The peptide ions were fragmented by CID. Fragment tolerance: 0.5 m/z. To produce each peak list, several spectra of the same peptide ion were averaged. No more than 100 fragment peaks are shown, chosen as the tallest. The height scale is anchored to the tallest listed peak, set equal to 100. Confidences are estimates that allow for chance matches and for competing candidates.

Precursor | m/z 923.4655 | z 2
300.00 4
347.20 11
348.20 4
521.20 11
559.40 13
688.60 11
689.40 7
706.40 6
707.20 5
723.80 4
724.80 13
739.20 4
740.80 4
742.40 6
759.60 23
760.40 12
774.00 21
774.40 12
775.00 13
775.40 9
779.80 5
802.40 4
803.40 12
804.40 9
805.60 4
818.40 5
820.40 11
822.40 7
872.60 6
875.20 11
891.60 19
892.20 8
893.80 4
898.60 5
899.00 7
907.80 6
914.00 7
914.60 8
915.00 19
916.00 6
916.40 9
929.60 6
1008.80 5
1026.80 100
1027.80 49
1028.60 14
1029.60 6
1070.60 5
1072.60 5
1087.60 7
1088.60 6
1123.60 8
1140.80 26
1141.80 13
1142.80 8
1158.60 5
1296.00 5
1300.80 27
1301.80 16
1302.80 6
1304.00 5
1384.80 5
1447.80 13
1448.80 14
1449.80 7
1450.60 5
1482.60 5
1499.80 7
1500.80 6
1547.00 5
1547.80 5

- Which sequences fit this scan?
  WLVM[+15.9949]C[+57.0215]NPGLAEVIAEK
ID confidence: 99%
Lower-ranked matches: nothing close

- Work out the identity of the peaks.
    347.20 y3
  559.40 y5
  688.60 y6
  706.40 b5
  724.80 y13(2+)
  759.60 y7
  760.40 y7 M+1
  774.00 y14(2+)
  802.40 b6-18
  803.40 b6-17
  820.40 b6
  872.60 y8
  914.60 precursor-18(2+)
  929.60 y9
  1008.80 y10-18
  1026.80 y10
  1027.80 y10 M+1
  1070.60 b9-17
  1087.60 b9
  1088.60 b9 M+1
  1140.80 y11
  1141.80 y11 M+1
  1158.60 b10
  1300.80 y12
  1301.80 y12 M+1
  1447.80 y13
  1448.80 y13 M+1
  1499.80 b13
  1500.80 b13 M+1
  1547.00 y14
  1547.80 y14 M+1

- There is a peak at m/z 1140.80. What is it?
  mz=1140.80; ion=y11; description=the last 11 residues (NPGLAEVIAEK), charge 1+

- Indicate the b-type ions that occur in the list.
  b5, b6, b9, b10 and b13.

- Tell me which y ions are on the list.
  y3, y5, y6, y7, y8, y9, y10, y11, y12, y13 and y14.